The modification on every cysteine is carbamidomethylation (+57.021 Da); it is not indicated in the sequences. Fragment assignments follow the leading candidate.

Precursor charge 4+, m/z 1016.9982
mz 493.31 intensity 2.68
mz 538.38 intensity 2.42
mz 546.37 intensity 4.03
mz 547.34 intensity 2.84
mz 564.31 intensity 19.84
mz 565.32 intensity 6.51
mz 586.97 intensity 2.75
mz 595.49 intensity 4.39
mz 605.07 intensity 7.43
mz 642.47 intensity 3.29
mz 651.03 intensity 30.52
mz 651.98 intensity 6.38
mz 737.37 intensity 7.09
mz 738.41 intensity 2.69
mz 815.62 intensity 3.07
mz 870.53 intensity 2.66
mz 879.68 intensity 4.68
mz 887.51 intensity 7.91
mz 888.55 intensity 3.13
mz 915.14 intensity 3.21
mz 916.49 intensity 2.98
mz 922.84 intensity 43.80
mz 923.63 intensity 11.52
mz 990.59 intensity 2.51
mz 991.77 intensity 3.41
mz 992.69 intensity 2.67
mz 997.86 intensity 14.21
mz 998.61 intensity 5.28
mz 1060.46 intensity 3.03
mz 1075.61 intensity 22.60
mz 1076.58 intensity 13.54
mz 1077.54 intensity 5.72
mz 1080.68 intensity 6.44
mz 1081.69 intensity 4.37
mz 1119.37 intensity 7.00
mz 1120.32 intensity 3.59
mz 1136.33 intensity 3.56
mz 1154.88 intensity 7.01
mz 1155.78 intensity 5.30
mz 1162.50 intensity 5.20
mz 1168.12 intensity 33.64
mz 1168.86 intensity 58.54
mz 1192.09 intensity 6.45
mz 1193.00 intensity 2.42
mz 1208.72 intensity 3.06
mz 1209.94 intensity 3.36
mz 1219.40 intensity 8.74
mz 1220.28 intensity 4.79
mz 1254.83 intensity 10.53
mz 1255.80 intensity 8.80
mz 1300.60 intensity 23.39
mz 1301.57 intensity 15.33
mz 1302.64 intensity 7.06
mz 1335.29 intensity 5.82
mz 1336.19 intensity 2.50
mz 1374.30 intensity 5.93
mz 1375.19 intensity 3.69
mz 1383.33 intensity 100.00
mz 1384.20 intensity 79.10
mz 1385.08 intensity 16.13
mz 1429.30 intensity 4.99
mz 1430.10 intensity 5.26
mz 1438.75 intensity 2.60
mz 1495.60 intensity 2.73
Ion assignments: 1080.68 y10; 1208.72 y11 +K; 1119.37 y19 2+; 1219.40 y21 2+ +EA; 1254.83 y22 2+ +A; 1383.33 y24 2+ +PC; 922.84 y24 3+; 997.86 y26 3+ +PQ; 1168.12 y31 3+; 493.31 b4; 564.31 b5 +A; 887.51 b8 +PPE; 1300.60 b12; 651.03 b12 2+; 1429.30 b25 2+; 546.37 b5-H2O; 1075.61 b10 or y18 2+; 565.32 b5 iso1; 888.55 b8 iso1; 1081.69 y10 iso1; 1301.57 b12 iso1
Best match: KVQHAPPEMGPQPCAEASWQFFMSDKPLHLSVSLSK
Confidence: fairly confident, 90%
Chemical formula: C182H278N48O52S3; Mass error: -2.7 ppm; Matched intensity: 52%; From protein: S-arrestin (Sag, P15887); Position in protein: 177-212; Species: Rattus norvegicus; Measured neutral mass: 4063.964 Da; Order taken from the database: K1-H4, P6-E8, M9-G10, P11-Q12, P13-C14, E16-A17, S18-D25, P27-K36

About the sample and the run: Organism: Rattus norvegicus. Conditions of this sample: strain: Brown Norway; material: retina. Protein cleavage by trypsin. The instrument was LTQ Orbitrap Velos. Fragments were measured at unit resolution, so match them within 0.5 m/z.